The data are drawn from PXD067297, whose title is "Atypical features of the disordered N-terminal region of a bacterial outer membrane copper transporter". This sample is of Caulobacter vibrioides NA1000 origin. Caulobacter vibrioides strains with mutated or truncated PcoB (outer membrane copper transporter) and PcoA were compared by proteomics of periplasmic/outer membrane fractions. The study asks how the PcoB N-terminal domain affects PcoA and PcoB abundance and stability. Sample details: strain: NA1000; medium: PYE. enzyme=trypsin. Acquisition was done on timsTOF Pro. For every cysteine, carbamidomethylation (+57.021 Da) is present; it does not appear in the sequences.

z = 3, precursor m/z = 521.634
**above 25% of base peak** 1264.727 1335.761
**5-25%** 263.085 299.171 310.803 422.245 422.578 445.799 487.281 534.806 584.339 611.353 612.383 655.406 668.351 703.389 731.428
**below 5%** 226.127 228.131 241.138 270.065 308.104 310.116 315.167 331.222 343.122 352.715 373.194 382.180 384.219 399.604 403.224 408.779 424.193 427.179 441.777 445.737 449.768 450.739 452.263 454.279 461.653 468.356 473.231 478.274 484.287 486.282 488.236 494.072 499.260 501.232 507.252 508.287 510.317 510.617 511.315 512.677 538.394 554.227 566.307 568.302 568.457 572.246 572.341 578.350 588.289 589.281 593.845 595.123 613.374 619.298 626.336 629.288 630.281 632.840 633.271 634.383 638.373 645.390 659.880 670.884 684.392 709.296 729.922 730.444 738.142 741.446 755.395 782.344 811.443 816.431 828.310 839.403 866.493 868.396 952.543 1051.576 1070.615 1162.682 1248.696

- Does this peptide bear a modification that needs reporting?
  Negative.

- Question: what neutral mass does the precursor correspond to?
  1561.880 Da, where the mass equals 3 times (m/z − 1.00728).

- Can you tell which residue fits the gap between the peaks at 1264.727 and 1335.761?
  The distance between the peaks is 71.034, which fits the residue mass of alanine (A), 71.037.

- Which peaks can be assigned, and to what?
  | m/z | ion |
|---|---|
| 331.22 | y2 |
| 534.81 | y8^2+ |
| 584.34 | y9^2+ |
| 1264.73 | y10 |
| 422.25 | y10^3+ |
| 1335.76 | y11 |
| 228.13 | b2 |
| 299.17 | b3 |
| 510.32 | y4-NH3 |
| 638.37 | y5-NH3 |
| 1051.58 | y8-NH3 |

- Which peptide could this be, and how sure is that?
  1. NIAPVWVQQPVRR [confident]